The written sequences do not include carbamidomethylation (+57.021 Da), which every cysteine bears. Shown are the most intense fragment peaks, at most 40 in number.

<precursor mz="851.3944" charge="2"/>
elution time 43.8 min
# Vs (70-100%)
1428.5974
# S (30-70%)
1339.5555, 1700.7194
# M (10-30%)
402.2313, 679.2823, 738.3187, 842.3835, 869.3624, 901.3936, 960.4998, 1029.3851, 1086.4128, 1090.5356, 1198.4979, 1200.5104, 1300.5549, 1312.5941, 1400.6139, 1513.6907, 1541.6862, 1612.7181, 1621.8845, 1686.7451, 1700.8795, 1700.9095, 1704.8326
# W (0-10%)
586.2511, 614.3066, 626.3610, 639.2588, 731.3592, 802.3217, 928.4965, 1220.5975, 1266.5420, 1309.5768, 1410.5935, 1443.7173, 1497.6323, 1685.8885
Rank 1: DSHPMAVMCGITGALAA
How sure: 99%
Also possible: -
Chemical formula: C70H116N20O23S3 | Mass error: +3.4 ppm | Bonds covered: 10 of 16 | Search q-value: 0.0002 | Measured neutral mass: 1700.774 Da | Specificity: one end was not made by the enzyme
Assignments: 402.2313: y5, 639.2588: b6, 738.3187: b7, 869.3624: b8, 1029.3851: b9, 1086.4128: b10, 1300.5549: b12, 679.2823: b13++, 1428.5974: b14, 1541.6862: b15, 1612.7181: b16, 1339.5555: b13-H2O, 1410.5935: b14-H2O, 1513.6907: a15, 842.3835: prec-H2O++

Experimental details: Organisms in this study: Saccharomyces cerevisiae and Escherichia coli str. K-12 substr. W3110. Sample conditions: extract: newly synthesised protein eluate (amino acid-blocked streptavidin beads). The digestion used trypsin. What were the spectra measured on? Bruker Daltonics timsTOF series.